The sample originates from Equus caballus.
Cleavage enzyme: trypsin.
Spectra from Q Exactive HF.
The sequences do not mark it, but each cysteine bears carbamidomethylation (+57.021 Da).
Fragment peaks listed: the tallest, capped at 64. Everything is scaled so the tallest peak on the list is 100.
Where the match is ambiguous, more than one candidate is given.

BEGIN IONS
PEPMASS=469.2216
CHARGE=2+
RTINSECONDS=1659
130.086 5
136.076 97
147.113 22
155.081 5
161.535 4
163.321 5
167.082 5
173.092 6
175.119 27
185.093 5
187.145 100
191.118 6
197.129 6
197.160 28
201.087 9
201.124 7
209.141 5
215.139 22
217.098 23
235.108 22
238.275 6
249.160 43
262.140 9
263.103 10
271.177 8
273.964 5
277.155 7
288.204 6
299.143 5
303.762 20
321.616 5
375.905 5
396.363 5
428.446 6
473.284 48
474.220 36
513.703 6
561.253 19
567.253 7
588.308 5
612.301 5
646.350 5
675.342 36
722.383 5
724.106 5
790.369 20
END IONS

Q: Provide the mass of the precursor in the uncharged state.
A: 936.429 Da, from (m/z − 1.00728) × 2.

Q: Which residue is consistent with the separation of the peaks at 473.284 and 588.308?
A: The interval measures 115.024 and matches aspartate (D), residue mass 115.027.

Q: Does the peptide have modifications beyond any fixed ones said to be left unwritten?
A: None.

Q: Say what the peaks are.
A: 473.28 is y4, 675.34 is y6, 175.12 is y1, 235.11 is a2, 790.37 is y7, 263.10 is b2, 271.18 is y2-17, 288.20 is y2, 588.31 is y5

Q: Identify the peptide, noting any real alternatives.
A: FDSDGQLR
Match confidence: 99%

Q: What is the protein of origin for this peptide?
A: Phosphoenolpyruvate carboxykinase [GTP], mitochondrial (PCK2, A0A3Q2GWV9), residues 341 to 348.